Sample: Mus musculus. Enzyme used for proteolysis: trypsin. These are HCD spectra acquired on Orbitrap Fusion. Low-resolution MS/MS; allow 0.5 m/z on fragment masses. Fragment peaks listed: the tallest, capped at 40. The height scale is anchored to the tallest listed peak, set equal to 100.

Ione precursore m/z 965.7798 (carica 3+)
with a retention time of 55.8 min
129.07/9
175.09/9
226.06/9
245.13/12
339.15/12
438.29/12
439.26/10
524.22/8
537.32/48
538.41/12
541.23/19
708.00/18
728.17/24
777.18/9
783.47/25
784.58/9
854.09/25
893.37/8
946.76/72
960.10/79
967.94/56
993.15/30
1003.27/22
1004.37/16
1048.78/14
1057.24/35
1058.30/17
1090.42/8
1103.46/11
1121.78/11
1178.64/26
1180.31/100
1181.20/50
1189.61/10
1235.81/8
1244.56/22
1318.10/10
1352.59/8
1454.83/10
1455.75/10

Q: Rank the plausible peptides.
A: [-17.0265]-QASRDLEQPSYRYEVSSYTDQFSR
Probability correct: 0.99

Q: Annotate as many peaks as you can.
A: 175.09 y1+, 537.32 y4+, 1003.27 y8+, 1090.42 y9+, 1189.61 y10+, 993.15 y16++, 1057.24 y17++, 1121.78 y18++, 1235.81 y20++, 541.23 b5+, 783.47 b7+, 708.00 b12++, 854.09 b14++, 946.76 b16++, 1180.31 b20++, 1244.56 b21++, 245.13 y2-NH3+, 524.22 b5-NH3+, 893.37 b8-H2O+, 960.10 p-H2O+++, 538.41 y4+ isotope, 784.58 b7+ isotope, 1004.37 y8+ isotope